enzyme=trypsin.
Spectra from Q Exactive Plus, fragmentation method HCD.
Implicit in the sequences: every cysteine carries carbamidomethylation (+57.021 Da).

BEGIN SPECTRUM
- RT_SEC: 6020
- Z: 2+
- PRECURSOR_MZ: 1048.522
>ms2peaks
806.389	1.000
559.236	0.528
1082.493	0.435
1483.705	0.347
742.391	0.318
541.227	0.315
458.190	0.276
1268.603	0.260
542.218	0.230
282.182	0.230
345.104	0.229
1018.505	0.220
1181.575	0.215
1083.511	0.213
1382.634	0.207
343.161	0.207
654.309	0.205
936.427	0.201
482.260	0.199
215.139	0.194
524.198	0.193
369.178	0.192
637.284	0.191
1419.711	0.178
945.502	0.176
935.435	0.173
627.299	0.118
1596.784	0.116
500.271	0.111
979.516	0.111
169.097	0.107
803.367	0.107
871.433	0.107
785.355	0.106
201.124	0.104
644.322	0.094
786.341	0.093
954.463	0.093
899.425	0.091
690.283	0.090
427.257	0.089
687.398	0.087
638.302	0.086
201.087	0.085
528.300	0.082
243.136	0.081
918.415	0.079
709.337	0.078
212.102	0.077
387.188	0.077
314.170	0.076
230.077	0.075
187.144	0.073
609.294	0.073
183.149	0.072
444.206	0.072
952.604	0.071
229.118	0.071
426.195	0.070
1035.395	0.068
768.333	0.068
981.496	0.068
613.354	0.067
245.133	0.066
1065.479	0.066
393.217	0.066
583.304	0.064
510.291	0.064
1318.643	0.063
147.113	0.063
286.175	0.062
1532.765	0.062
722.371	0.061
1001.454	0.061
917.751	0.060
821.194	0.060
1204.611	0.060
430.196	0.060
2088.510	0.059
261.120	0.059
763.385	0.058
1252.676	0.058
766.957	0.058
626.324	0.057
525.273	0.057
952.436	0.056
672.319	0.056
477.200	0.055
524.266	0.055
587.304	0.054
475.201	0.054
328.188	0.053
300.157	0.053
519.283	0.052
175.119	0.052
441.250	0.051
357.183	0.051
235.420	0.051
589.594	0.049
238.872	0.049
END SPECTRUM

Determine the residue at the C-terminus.
Lysine (K)

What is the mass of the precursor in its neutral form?
2095.029 Da = 2 × (m/z − 1.00728).

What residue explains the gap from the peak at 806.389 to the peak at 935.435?
Here the gap is 129.046, a match for glutamate (E) with its residue mass of 129.043.

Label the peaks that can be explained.
147.113  y1
201.124  b2
282.182  b3-H2O
300.157  internal VAE
314.170  internal AEL
387.188  internal SVAE
393.217  y3
482.260  b5-H2O
500.271  b5
524.266  y4
613.354  b6
638.302  y5
709.337  y6
742.391  y7-CH4SO
806.389  y7
871.433  y8-CH4SO
918.415  y8-NH3
935.435  y8
1018.505  y9-CH4SO
1065.479  y9-NH3
1082.493  y9
1181.575  y10
1204.611  y11-CH4SO
1268.603  y11
1318.643  y12-CH4SO
1382.634  y12
1483.705  y13
1596.784  y14

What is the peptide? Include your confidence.
LSVAELTNSVFEPANMM(ox)VK
Assignment confidence: very likely
Not ruled out: none

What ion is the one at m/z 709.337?
The annotation at m/z 709.337 is y6, which stands for the last 6 residues (ANMMVK), charge 1+.

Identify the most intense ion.
m/z: 806.389 | Ion: y7 | Description: the last 7 residues (PANMMVK), charge 1+